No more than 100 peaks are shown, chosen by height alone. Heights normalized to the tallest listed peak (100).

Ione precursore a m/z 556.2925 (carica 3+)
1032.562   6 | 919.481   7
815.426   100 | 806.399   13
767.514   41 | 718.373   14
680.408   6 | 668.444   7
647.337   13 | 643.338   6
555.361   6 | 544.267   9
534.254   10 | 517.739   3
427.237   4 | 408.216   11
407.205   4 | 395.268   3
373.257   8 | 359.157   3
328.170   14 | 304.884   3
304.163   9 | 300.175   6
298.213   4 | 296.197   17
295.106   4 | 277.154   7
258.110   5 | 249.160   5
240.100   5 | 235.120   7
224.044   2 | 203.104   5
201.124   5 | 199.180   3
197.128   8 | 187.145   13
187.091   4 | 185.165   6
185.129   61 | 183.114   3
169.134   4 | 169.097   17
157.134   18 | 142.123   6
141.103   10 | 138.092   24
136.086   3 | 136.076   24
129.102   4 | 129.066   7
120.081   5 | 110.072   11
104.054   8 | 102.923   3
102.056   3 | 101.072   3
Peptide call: ITEQYLLYVHTMR (confidence 99%)
Formula: C76H119N19O21S
Error: +0.5 ppm
Bond coverage: 6 of 12
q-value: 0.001
From protein: Segregation and condensation protein A (scpA, P35154)
Position in protein: 37-49
Organism: Bacillus subtilis
Precursor neutral mass: 1665.856 Da
Fragment matches: 407.205 y3 +TMR, 544.267 y4 +H, 643.338 y5 +V, 806.399 y6 +Y, 919.481 y7 +L, 1032.562 y8 +L, 197.128 b2-H2O, 187.145 a2, 101.072 Imm-Q, 102.056 Imm-E, 104.054 Imm-M, 110.072 Imm-H, 136.076 Imm-Y

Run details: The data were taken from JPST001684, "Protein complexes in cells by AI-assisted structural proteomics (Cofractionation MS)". Species: Bacillus subtilis subsp. subtilis str. 168. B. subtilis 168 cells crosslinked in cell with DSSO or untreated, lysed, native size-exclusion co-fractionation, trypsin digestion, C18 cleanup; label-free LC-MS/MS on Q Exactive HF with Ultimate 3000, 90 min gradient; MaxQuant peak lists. Sample conditions: strain: 168. Cleaved with trypsin.